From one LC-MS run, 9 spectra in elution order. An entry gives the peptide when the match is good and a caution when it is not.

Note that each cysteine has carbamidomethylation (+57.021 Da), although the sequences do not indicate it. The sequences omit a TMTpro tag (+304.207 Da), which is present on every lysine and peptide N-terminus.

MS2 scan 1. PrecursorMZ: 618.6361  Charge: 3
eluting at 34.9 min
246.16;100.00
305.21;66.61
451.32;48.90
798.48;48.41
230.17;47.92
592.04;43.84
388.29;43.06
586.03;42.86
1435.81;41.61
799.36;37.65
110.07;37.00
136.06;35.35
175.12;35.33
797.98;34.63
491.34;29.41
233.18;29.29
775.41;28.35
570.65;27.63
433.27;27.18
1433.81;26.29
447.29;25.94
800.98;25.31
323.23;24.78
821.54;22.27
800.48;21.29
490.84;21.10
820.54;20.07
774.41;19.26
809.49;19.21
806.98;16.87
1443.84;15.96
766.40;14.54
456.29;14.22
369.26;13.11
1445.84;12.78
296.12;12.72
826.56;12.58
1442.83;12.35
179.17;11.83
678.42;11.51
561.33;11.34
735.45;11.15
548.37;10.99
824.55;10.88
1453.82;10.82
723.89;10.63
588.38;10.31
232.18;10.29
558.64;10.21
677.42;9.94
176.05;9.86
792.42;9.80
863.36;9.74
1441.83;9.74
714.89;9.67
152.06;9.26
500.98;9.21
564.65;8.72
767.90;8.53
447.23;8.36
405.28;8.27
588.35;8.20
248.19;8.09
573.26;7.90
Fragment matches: 175.12 (y1 +R), 246.16 (y2 +A), 863.36 (y7), 369.26 (b1^2 +K), 824.55 (b2 +S), 573.26 (y5-CH4SO), 799.36 (y7-CH4SO), 447.29 (b3-H3PO4^2), 305.21 (cleaved tag)
Best hit: KSS(+79.97)PEM(+15.99)EDAR
Conf.: very likely

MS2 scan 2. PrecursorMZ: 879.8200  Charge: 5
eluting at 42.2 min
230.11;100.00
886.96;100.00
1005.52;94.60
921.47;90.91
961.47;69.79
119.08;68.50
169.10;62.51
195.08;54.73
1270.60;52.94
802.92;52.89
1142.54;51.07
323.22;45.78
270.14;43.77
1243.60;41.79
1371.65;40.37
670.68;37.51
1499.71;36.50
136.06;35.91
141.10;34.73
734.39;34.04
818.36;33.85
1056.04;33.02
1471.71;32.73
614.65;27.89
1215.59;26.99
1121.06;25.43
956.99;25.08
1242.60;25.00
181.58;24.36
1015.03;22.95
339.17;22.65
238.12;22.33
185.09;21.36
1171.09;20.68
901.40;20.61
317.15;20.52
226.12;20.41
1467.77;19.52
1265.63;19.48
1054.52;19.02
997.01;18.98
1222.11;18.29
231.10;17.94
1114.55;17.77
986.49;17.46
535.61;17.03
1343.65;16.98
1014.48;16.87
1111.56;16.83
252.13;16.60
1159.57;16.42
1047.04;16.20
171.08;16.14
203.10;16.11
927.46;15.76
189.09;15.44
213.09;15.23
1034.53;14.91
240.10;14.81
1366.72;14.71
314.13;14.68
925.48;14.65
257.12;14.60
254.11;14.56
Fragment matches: 961.47 (y9), 1371.65 (y13)
Best hit: T(+79.97)QSEESRPQSLQQPATSTTETPASPAHTTPQTQSTSGR
Conf.: long shot
Close rivals: TQS(+79.97)EESRPQSLQQPATSTTETPASPAHTTPQTQSTSGR (long shot); HPSLGEESTHALIAPDEQS(+79.97)HTYVNTPASEDDHRRGR via the M+1 peak (long shot)

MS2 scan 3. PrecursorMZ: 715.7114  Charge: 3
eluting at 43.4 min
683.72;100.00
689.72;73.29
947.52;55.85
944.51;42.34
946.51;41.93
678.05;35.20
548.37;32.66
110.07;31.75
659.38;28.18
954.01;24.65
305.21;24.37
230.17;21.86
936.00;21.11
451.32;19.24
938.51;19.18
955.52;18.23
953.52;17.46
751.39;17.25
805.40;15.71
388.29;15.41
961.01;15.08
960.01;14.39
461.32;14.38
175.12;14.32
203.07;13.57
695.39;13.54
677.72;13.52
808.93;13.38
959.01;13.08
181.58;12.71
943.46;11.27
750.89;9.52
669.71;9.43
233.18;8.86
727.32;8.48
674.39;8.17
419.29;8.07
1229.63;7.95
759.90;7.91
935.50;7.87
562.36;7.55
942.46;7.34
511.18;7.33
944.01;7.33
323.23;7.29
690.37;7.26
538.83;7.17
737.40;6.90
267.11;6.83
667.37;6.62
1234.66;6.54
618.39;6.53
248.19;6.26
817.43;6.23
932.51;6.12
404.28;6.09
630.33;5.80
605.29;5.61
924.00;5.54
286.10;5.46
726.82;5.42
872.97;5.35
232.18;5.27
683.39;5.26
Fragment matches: 451.32 (y1 +K), 548.37 (y2 +P), 461.32 (b1 +R), 659.38 (b3-H3PO4), 562.36 (a2), 305.21 (cleaved tag)
Best hit: RES(+79.97)PSEERLEPK
Conf.: likely
Close rivals: RESPS(+79.97)EERLEPK (long shot)

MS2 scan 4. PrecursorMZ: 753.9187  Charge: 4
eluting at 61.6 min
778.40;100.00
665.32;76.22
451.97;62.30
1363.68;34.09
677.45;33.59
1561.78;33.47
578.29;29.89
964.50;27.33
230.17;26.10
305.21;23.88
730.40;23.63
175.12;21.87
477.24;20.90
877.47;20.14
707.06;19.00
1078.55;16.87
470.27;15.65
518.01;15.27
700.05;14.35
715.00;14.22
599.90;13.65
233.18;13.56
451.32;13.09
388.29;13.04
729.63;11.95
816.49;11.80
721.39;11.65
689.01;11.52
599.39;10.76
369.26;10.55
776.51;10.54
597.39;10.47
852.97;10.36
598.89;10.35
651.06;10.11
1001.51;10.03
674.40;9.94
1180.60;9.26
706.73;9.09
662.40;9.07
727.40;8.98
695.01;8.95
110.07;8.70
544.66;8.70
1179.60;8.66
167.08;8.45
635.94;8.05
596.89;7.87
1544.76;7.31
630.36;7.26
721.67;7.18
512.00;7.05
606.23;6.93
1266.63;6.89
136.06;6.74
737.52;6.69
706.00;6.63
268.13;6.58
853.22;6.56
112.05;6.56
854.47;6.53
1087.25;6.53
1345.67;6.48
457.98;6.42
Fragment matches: 175.12 (y1 +R), 477.24 (y4 +STN), 578.29 (y5 +T), 665.32 (y6 +S), 778.40 (y7 +L), 877.47 (y8 +V), 964.50 (y9 +S), 1078.55 (y10 +N), 1179.60 (y11 +T), 1266.63 (y12 +S), 1363.68 (y13 +P), 1561.78 (y15 +PT), 737.52 (b1 +K), 369.26 (b1^2), 635.94 (b3^2 +KT), 1345.67 (y13-H2O), 1544.76 (y15-NH3), 677.45 (b4-H3PO4^2), 776.51 (b6-H3PO4^2), 816.49 (b6-H2O^2), 305.21 (cleaved tag), 1180.60 (y11 M+1)
Best hit: KKTT(+79.97)PTPSTNSVLSTSTNR
Conf.: very likely

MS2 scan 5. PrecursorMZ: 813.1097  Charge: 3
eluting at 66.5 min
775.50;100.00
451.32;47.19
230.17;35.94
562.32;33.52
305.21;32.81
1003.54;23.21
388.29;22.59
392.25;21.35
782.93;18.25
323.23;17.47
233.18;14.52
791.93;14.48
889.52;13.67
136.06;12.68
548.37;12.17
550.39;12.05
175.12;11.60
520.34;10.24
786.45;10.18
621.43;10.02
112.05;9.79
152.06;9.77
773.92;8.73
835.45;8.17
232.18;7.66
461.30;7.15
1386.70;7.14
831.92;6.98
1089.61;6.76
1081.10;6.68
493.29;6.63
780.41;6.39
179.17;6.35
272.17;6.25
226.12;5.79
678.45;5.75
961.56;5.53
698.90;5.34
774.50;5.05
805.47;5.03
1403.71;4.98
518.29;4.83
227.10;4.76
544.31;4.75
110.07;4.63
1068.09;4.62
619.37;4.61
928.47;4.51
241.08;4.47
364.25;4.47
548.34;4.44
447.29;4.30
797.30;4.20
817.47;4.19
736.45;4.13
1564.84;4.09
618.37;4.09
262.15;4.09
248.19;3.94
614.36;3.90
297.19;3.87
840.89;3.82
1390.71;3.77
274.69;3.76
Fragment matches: 451.32 (y1 +K), 550.39 (y2 +V), 621.43 (y3 +A), 678.45 (y4 +G), 775.50 (y5 +P), 961.56 (y7 +AD), 805.47 (y10^2 +SEK), 889.52 (y12^2 +PA), 392.25 (b1 +S), 493.29 (b2 +T), 831.92 (b10^2), 562.32 (b3-H3PO4), 1564.84 (b10-H3PO4), 782.93 (b10-H3PO4^2), 364.25 (a1), 226.12 (int(PGA)), 619.37 (int(KAD)), 817.47 (int(PASEK)), 305.21 (cleaved tag)
Best hit: STS(+79.97)PASEKADPGAVK
Conf.: near certain

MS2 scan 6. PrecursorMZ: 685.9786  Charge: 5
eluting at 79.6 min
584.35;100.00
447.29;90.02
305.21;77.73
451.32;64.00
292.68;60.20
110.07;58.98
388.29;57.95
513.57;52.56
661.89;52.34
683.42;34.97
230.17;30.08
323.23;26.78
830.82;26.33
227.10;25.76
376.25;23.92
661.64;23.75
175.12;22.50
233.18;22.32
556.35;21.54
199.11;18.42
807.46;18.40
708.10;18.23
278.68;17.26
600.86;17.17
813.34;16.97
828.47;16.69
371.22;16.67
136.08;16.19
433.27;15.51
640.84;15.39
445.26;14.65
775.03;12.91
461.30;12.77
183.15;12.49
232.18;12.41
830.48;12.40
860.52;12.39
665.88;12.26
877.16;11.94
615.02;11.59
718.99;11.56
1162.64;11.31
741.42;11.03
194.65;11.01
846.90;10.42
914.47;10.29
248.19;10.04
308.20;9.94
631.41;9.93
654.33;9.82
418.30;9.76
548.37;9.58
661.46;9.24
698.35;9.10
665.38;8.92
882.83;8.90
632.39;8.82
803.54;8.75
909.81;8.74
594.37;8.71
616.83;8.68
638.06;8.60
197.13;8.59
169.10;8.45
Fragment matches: 451.32 (y1 +K), 803.54 (y4 +PVR), 775.03 (y8^2), 376.25 (b1 +A), 447.29 (b2 +A), 584.35 (b3 +H), 292.68 (b3^2), 683.42 (b4 +V), 556.35 (a3), 110.07 (immonium H), 305.21 (cleaved tag)
Best hit: AAHVPENS(+79.97)DTEQDVLTVKPVRK
Conf.: toss-up
Close rivals: AAHVPENSDT(+79.97)EQDVLTVKPVRK (long shot)

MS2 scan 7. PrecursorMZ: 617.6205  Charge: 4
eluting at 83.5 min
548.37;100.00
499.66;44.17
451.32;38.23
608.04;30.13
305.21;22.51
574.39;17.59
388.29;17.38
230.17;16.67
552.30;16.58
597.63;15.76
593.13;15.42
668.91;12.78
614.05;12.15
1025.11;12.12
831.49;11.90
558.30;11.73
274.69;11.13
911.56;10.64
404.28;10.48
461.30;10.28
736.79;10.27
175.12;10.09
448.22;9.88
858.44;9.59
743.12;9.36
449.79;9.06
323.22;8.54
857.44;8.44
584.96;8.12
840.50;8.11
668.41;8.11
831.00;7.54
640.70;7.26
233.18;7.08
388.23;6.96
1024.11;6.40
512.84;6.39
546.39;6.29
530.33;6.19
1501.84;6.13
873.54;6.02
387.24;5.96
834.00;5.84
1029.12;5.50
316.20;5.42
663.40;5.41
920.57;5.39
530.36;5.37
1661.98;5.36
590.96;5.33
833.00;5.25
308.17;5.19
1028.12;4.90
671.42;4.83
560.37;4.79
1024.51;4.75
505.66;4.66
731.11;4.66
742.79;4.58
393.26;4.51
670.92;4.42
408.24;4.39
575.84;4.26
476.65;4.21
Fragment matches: 451.32 (y1 +K), 548.37 (y2 +P), 274.69 (y2^2), 663.40 (y3 +D), 873.54 (y5 +PL), 404.28 (b1 +V), 461.30 (b2 +G), 574.39 (b3 +L), 449.79 (b6^2 +PAR), 476.65 (b8^3 +PK), 640.70 (b12^3), 530.36 (y2-H2O), 911.56 (b12-H3PO4^2), 546.39 (a3), 593.13 (prec-H3PO4^4), 305.21 (cleaved tag)
Best hit: VGLPARPKS(+79.97)PLDPK
Conf.: near certain

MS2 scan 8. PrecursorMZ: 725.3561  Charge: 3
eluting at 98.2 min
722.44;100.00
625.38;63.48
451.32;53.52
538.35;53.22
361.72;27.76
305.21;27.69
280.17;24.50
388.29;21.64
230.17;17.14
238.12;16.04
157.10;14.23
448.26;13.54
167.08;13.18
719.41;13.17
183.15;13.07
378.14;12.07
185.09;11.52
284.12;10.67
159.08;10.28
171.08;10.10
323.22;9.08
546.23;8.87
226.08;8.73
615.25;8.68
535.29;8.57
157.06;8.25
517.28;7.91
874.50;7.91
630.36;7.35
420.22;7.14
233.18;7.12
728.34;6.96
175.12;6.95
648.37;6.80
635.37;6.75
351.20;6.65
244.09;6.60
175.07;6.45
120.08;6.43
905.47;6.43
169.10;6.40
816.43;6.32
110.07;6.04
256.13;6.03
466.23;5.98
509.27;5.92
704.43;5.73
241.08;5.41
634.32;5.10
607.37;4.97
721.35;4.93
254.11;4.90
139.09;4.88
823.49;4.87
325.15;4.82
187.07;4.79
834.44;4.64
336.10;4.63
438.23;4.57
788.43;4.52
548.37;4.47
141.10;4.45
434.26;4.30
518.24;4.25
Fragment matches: 451.32 (y1 +K), 538.35 (y2 +S), 625.38 (y3 +S), 722.44 (y4 +P), 361.72 (y4^2), 607.37 (y3-H2O), 704.43 (y4-H2O), 721.35 (y11-H3PO4^2), 141.10 (int(PA-CO)), 157.06 (int(SS-H2O)), 157.10 (int(PS-CO)), 167.08 (int(PS-H2O)), 169.10 (int(PA)), 175.07 (int(SS)), 185.09 (int(PS)), 120.08 (immonium F), 305.21 (cleaved tag)
Best hit: SRSS(+79.97)GPPAT(+79.97)FPSSK
Conf.: long shot
Close rivals: SRS(+79.97)S(+79.97)GPPATFPSSK (long shot); S(+79.97)RSS(+79.97)GPPATFPSSK (long shot); SRS(+79.97)SGPPAT(+79.97)FPSSK (long shot)

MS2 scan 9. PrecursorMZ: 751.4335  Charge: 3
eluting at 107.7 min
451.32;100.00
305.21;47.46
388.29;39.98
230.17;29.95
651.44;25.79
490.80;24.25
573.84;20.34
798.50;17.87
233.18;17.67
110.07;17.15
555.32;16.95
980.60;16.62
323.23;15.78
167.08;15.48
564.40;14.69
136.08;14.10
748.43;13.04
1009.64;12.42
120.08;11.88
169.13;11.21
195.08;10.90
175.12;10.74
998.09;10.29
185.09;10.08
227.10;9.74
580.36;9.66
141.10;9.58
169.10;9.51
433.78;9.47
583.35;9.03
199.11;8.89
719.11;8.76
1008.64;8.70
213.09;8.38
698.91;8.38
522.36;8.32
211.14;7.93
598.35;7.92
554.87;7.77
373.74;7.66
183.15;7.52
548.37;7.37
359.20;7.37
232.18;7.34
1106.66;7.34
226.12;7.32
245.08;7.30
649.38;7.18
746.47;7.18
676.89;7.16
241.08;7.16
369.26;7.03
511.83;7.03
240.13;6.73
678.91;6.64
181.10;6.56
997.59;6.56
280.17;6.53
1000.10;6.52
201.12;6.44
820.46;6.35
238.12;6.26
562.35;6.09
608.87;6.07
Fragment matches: 451.32 (y1 +K), 564.40 (y2 +I), 651.44 (y3 +S), 798.50 (y4 +F), 1008.64 (y6 +PL), 369.26 (b1^2 +K), 433.78 (b2^2 +E), 980.60 (b3 +N), 490.80 (b3^2), 573.84 (b5-H3PO4^2), 678.91 (b7-H3PO4^2), 120.08 (immonium F), 305.21 (cleaved tag)
Best hit: KENPS(+79.97)PLFSIK
Conf.: near certain

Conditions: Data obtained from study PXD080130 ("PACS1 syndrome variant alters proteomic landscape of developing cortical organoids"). Derived from Homo sapiens. Recorded for this sample: material: cortical organoids. The sample was digested using trypsin. Fragmentation was carried out by HCD, with Orbitrap Fusion Lumos as the instrument.